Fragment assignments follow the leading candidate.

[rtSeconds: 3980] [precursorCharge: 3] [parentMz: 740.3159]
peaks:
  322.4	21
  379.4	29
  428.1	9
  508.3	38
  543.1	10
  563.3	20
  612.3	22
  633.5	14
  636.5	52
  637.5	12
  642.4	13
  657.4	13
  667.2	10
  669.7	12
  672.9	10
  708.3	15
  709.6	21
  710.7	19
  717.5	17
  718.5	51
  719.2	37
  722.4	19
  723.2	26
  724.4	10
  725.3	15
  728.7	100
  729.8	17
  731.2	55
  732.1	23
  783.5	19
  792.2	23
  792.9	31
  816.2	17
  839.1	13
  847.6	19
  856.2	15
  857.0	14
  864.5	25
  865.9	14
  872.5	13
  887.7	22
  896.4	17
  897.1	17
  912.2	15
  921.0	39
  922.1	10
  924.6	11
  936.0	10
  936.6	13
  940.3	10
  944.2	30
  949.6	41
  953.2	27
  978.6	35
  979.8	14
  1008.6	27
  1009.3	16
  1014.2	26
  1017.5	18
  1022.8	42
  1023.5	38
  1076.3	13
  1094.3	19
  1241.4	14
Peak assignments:
m/z 322.4: y(2)
m/z 379.4: y(3)
m/z 508.3: y(4)
m/z 636.5: y(5)
m/z 864.5: y(7)
m/z 978.6: y(8)
m/z 563.3: y(9)^2
m/z 642.4: y(11)^2
m/z 708.3: y(12)^2
m/z 839.1: y(14)^2
m/z 953.2: y(16)^2
m/z 1017.5: y(17)^2
m/z 921.0: b(16)^2
m/z 949.6: b(17)^2
m/z 1022.8: b(18)^2
m/z 717.5: y(6)-H2O
m/z 718.5: y(6)-NH3
m/z 944.2: y(16)-H2O^2
m/z 612.3: b(11)-H2O^2
m/z 783.5: b(14)-H2O^2
m/z 1014.2: b(18)-H2O^2
m/z 847.6: b(15)-H2O^2 or y(7)-NH3
m/z 637.5: y(5) iso1
Suggested sequence: NAELDDM[+15.9949]MGTFNEVQEGFR
ID confidence: 0.70
Could also be: NAELDDMM[+15.9949]GTFNEVQEGFR - 0.30
Localization is not certain.
Precursor neutral mass: 2217.926 Da

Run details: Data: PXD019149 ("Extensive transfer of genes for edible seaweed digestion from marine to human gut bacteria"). The material is from Bacteroides thetaiotaomicron. The sample: strain: 3731. Digestion of the proteins employed trypsin. Instrument and fragmentation method: LTQ Orbitrap Classic, CID. MS2 resolution: low (0.5 m/z tolerance).